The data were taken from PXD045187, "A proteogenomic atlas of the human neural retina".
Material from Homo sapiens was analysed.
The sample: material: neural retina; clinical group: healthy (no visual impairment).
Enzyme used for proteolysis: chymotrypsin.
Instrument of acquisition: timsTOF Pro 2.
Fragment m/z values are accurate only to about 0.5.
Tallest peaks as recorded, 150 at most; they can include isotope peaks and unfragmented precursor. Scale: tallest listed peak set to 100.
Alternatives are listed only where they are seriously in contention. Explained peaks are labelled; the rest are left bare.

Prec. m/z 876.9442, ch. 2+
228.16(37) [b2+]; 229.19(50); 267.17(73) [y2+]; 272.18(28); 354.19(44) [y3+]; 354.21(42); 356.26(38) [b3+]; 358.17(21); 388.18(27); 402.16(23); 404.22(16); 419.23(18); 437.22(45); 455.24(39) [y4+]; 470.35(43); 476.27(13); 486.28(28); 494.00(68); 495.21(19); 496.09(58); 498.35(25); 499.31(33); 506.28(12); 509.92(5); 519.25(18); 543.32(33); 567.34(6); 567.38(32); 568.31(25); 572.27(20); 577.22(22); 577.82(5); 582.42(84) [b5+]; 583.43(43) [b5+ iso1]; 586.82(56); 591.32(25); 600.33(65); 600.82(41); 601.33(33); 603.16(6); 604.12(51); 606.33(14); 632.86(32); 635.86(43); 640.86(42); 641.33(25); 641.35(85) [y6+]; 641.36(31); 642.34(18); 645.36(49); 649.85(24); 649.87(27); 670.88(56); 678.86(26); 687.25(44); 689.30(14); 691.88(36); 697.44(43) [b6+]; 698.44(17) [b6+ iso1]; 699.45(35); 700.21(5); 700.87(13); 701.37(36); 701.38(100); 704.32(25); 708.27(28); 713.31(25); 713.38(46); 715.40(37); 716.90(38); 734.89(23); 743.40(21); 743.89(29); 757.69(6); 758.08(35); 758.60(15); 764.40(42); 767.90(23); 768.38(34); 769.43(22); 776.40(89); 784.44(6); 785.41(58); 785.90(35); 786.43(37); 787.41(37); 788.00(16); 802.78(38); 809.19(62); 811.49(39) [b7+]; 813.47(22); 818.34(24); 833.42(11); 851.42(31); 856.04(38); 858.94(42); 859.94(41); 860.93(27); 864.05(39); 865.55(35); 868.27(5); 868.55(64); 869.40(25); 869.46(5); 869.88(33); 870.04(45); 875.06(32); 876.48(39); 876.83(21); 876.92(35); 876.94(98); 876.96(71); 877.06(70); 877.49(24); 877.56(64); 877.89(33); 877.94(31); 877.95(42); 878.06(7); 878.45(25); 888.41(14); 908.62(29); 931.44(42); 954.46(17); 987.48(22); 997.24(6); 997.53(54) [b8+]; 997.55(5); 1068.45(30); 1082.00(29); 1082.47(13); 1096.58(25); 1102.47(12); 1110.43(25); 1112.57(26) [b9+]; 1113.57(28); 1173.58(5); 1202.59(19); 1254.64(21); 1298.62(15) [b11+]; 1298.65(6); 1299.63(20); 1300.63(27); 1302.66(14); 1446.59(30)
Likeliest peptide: NLKLLDNWDSVTSTF [99%]
Chemical formula: C79H121N19O26; Monoisotopic mass: 1751.8730 Da; Protein: Apolipoprotein A-I (APOA1, P02647); Protein positions: 67-81; Order not shown by the fragments: N1-L2, S10-V11, T14-F15